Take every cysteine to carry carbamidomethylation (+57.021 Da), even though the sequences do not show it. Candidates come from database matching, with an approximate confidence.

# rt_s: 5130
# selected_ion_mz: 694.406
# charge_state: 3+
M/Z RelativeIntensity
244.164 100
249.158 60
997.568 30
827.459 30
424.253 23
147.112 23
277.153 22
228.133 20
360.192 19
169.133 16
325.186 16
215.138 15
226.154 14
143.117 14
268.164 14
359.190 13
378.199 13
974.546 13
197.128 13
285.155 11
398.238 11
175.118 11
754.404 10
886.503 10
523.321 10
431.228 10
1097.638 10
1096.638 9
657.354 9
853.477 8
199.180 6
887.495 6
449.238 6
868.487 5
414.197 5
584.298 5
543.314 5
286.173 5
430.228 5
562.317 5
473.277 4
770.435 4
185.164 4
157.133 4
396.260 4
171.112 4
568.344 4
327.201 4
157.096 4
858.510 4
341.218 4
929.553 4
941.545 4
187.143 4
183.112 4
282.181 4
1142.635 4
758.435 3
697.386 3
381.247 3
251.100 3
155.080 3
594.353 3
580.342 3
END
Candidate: YITLAPVAGVVGLGLNLADPK, probability 98%
PTMs: none; Molecular formula: C97H161N23O27; Theoretical neutral mass: 2080.1932 Da; Bonds covered: 15 of 20; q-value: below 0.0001; Protein match: Acyl-CoA dehydrogenase/oxidase N-terminal domain-containing protein (PTTT1_LOCUS48436, A0A8J9SFM7); Position in protein: 222-242; Taxon: Phaeodactylum tricornutum; Order not shown by the fragments: Y1-I2, L4-A5, P6-V7, A8-G9, G12-L13
Peaks accounted for: 143.117 internal VA-28, 147.112 y1, 157.096 internal GV, 169.133 internal PV-28, 171.112 internal VA, 187.143 internal IT-28, 197.128 internal PV, 215.138 internal IT, 226.154 y2-18, 228.133 internal LN, 244.164 y2, 249.158 a2, 268.164 internal APV, 277.153 b2, 282.181 internal LAP, 285.155 internal GLN, 286.173 internal TLA, 325.186 internal PVAG, 327.201 internal VAGV, 341.218 internal LNL, 359.190 y3, 360.192 b3-18, 378.199 b3, 381.247 internal LAPV, 398.238 internal LGLN, 414.197 internal NLAD, 424.253 internal PVAGV, 430.228 y4, 473.277 b4-18, 523.321 internal PVAGVV, 543.314 y5, 562.317 b5, 657.354 y6, 758.435 b7, 770.435 y7, 827.459 y8, 858.510 a9, 868.487 b9-18, 886.503 b9, 997.568 y10, 1096.638 y11, 1097.638 y11 iso1

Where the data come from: Derived from Phaeodactylum tricornutum. Conditions of this sample: material: cells. The proteins underwent trypsin digestion. Instrument for these spectra: Q Exactive Plus.